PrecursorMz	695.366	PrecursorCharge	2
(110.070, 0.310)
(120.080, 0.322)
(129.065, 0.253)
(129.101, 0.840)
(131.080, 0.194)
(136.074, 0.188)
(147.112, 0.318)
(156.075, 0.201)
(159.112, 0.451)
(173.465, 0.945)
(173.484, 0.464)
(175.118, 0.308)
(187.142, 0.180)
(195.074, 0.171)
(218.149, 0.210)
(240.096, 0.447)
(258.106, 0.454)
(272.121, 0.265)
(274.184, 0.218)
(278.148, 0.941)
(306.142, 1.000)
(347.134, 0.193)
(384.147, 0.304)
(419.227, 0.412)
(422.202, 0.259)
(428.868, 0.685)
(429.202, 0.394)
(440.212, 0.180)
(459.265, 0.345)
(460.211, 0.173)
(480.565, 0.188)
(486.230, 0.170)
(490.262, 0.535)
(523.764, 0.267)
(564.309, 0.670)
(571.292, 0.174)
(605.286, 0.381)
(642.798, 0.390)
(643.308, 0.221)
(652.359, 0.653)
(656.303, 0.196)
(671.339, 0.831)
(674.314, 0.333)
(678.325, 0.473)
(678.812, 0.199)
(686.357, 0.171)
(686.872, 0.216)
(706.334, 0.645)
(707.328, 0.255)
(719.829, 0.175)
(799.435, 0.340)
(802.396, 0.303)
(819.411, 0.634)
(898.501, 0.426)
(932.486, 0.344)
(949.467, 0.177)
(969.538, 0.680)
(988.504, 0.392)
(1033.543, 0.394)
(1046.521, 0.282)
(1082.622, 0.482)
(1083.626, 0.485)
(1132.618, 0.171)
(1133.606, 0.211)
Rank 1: EQVTLLTSQNEK
Match confidence: confident, 99%
Formula: C58H100N16O23; Monoisotopic mass: 1388.7147 Da; Explained intensity: 22%; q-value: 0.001
What each peak is:
(110.070, 0.310) = unknown
(120.080, 0.322) = unknown
(129.065, 0.253) = unknown
(129.101, 0.840) = y1-H2O
(131.080, 0.194) = unknown
(136.074, 0.188) = unknown
(147.112, 0.318) = y1
(156.075, 0.201) = unknown
(159.112, 0.451) = unknown
(173.465, 0.945) = unknown
(173.484, 0.464) = unknown
(175.118, 0.308) = unknown
(187.142, 0.180) = unknown
(195.074, 0.171) = unknown
(218.149, 0.210) = unknown
(240.096, 0.447) = b2-H2O
(258.106, 0.454) = b2
(272.121, 0.265) = unknown
(274.184, 0.218) = unknown
(278.148, 0.941) = unknown
(306.142, 1.000) = unknown
(347.134, 0.193) = unknown
(384.147, 0.304) = unknown
(419.227, 0.412) = unknown
(422.202, 0.259) = unknown
(428.868, 0.685) = unknown
(429.202, 0.394) = unknown
(440.212, 0.180) = b4-H2O
(459.265, 0.345) = unknown
(460.211, 0.173) = unknown
(480.565, 0.188) = unknown
(486.230, 0.170) = unknown
(490.262, 0.535) = unknown
(523.764, 0.267) = unknown
(564.309, 0.670) = unknown
(571.292, 0.174) = unknown
(605.286, 0.381) = y5
(642.798, 0.390) = unknown
(643.308, 0.221) = unknown
(652.359, 0.653) = unknown
(656.303, 0.196) = unknown
(671.339, 0.831) = unknown
(674.314, 0.333) = unknown
(678.325, 0.473) = unknown
(678.812, 0.199) = unknown
(686.357, 0.171) = p-H2O^2
(686.872, 0.216) = unknown
(706.334, 0.645) = y6
(707.328, 0.255) = unknown
(719.829, 0.175) = unknown
(799.435, 0.340) = unknown
(802.396, 0.303) = y7-NH3
(819.411, 0.634) = y7
(898.501, 0.426) = unknown
(932.486, 0.344) = y8
(949.467, 0.177) = unknown
(969.538, 0.680) = unknown
(988.504, 0.392) = unknown
(1033.543, 0.394) = y9
(1046.521, 0.282) = unknown
(1082.622, 0.482) = unknown
(1083.626, 0.485) = unknown
(1132.618, 0.171) = y10
(1133.606, 0.211) = unknown

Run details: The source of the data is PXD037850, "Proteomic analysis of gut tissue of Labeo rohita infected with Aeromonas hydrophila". The specimen is from Labeo rohita. Experimental condition: material: intestine tissue; treatment: vehicle (PBS injection); time: 48 hours post infection. The protein sample was treated with trypsin for digestion. The fragmentation method was HCD, and the measurements were made on Orbitrap Fusion.